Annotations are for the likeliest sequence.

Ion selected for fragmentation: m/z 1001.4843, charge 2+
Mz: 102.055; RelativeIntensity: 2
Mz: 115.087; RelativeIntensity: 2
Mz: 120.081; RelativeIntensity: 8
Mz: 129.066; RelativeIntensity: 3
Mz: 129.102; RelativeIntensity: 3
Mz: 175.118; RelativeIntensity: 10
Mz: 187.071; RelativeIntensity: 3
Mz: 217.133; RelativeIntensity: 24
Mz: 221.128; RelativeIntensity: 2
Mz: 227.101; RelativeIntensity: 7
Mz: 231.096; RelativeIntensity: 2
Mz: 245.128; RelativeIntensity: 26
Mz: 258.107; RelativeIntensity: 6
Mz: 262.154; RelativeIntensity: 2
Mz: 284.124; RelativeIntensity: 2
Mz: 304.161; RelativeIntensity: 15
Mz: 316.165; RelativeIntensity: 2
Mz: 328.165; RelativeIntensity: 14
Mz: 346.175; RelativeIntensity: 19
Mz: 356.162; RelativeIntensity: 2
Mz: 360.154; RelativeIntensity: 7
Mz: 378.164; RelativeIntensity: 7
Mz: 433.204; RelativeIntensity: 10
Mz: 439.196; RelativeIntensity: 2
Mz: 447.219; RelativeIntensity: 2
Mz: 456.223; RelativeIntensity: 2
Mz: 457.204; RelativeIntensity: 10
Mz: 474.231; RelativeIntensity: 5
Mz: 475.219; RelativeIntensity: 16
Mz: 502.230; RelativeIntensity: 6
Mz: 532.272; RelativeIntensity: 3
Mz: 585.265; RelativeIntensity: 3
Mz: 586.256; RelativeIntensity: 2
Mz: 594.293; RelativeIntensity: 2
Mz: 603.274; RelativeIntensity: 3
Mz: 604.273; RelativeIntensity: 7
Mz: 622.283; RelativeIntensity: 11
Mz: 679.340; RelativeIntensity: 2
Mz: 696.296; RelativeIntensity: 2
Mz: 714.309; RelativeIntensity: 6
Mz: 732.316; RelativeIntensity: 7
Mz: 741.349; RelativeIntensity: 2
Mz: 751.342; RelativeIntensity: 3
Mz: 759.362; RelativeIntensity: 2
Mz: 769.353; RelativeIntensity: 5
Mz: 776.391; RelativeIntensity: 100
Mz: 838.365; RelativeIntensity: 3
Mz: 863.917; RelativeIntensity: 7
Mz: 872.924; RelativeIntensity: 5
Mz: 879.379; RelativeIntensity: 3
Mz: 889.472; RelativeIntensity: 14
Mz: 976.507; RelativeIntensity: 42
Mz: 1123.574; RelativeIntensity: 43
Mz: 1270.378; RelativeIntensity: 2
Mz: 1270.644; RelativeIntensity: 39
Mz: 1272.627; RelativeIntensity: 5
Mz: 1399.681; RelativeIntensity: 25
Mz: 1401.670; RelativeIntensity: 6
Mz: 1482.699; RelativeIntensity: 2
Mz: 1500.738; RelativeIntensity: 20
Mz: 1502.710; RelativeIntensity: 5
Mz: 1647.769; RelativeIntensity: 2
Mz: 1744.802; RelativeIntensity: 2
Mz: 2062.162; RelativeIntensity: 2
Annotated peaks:
y6 776.391
y9 1123.574
y8 976.507
y10 1270.644
int. PF 245.128
y11 1399.681
int. PF-CO 217.133
y12 1500.738
int. PFT 346.175
int. EPFT 475.219
y2 304.161
y7 889.472
int. PFT-H2O 328.165
int. PFTEF 622.283
y1 175.118
y3 433.204
Imm-F 120.081
int. FTE 378.164
b7 732.316
int. EP 227.101
y14-H2O 2+ 863.917
int. FTE-H2O 360.154
b3 258.107
b5 502.230
b7-H2O 714.309
y14 2+ 872.924
int. PFTEFF 769.353
a5 474.231
y4 532.272
b8 879.379
b6-H2O 585.265
b6 603.274
int. GE 187.071
b2 129.066
int. GEP 284.124
int. TE 231.096
Imm-E 102.055
y6-NH3 759.362
y5 679.340
Top hit: AGEPFTEFFSIPFVEER
Certainty: near certain
Mods: none
Molecular formula: C95H132N20O28
Mass error: +1.0 ppm
Backbone bonds with an ion: 14 of 16
Protein: IQ domain-containing protein K (IQCK, Q8N0W5)
Position in protein: 182-198
Protein's organism: Homo sapiens
Measured neutral mass: 2000.954 Da
Stretches of unproven order: A1-G2, P4-F5

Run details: The sample was obtained from Homo sapiens. Sample details: material: ejaculated spermatozoa. The protease used was trypsin. Fragmentation was carried out by HCD.